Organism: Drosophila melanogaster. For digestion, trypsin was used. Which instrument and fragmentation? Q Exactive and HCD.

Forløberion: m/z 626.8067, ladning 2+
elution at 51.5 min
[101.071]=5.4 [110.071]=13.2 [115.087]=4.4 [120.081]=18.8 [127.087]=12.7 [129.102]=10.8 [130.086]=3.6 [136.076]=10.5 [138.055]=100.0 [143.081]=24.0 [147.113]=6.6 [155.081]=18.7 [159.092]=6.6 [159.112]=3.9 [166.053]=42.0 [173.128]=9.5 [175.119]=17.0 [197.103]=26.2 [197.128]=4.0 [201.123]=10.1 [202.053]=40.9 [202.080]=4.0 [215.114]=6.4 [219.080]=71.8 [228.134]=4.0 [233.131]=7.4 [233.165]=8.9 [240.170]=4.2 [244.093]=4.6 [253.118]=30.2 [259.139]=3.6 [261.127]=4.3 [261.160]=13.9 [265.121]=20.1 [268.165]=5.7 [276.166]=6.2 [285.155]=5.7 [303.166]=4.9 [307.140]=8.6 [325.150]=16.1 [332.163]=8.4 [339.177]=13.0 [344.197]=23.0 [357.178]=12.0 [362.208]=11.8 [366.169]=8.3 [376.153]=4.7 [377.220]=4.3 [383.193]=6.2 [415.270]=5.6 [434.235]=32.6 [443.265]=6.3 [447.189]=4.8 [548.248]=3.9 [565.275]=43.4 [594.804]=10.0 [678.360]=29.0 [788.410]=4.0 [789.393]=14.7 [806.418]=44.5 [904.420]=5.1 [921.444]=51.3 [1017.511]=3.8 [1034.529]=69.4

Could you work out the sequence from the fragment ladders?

Precursor (2+) at m/z 626.8067: neutral mass 1251.599 Da.

y series (read from the C-terminus; start 19.018, water plus a proton):
y1 175.119: +156.101 = R
y2 276.166: +101.047 = T
y4 434.235: +158.069 = a gap that fits A + S, or G + T (order open)
y5 565.275: +131.040 = M
y6 678.360: +113.085 = L/I
y7 806.418: +128.058 = Q
y8 921.444: +115.026 = D
y9 1034.529: +113.085 = L/I
How far from the last y ion to MH+? 218.08 = a gap that fits A + M(+15.99), or M + S (order open)

The b series is read from the N-terminus and starts from a proton (1.007):
b2 219.080: +218.073 = a gap that fits A + M(+15.99), or M + S (order open)
b3 332.163: +113.083 = L/I
b4 447.189: +115.026 = D

Putting the steps together: {218.073}LDQLM{158.069}TR. This is not a full sequence. Mass does not tell L from I, so L stands for either.

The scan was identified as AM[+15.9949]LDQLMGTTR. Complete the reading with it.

The gap of 218.073 is AM[+15.9949], calculated 218.073.
The gap of 158.069 is GT, calculated 158.069.
Calculated mass 1251.595 Da; observed 1251.599 Da.

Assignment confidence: 99%
Fragment assignments:
  219.08 b2
  1034.53 y9
  921.44 y8
  806.42 y7
  565.28 y5
  434.24 y4
  678.36 y6
  155.08 b2-CH4SO
  175.12 y1
  789.39 y7-NH3
  357.18 internal LDQ
  594.80 p-CH4SO 2+
  332.16 b3
  233.13 internal M[+15.9949]L-CO
  383.19 b4-CH4SO
  276.17 y2
  268.17 b3-CH4SO
  101.07 imm(Q)
  904.42 y8-NH3
  447.19 b4
  376.15 internal M[+15.9949]LD
  244.09 internal DQ
  261.13 internal M[+15.9949]L
  788.41 y7-H2O
  548.25 y5-NH3
  1017.51 y9-NH3
  259.14 y2-NH3